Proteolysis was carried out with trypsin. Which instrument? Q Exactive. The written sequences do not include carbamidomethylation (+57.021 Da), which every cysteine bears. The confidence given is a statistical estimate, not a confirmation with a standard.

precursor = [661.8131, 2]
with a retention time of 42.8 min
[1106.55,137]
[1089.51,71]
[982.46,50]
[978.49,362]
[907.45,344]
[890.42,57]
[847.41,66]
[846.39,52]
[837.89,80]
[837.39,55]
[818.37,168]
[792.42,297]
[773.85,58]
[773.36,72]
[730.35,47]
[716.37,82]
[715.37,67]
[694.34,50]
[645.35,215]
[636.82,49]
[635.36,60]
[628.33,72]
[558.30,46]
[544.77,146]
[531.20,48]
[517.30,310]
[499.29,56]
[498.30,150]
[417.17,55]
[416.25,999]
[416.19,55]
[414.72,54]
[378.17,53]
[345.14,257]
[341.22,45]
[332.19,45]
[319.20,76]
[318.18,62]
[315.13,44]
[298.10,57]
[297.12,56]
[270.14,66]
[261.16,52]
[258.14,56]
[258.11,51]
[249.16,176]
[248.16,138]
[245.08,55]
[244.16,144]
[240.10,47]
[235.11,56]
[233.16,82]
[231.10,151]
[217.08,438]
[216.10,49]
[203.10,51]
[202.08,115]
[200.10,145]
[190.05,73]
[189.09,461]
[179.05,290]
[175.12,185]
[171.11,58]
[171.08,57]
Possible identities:
1) SEQADFQTPATK (99%)
Mods: none
Chemical formula: C56H87N15O22
Intensity explained: 60%
Fragment ions: 189.09 -> a2, 200.10 -> QA internal, 217.08 -> b2, 240.10 -> EQ-H2O internal, 248.16 -> y2, 258.11 -> EQ internal, 270.14 -> TPA internal, 315.13 -> QAD internal, 319.20 -> y3, 345.14 -> b3, 416.25 -> y4, 499.29 -> y5-H2O, 517.30 -> y5, 531.20 -> b5, 544.77 -> y10-H2O^2+, 628.33 -> y6-NH3, 645.35 -> y6, 792.42 -> y7, 890.42 -> y8-NH3, 907.45 -> y8, 978.49 -> y9, 1089.51 -> y10-NH3, 1106.55 -> y10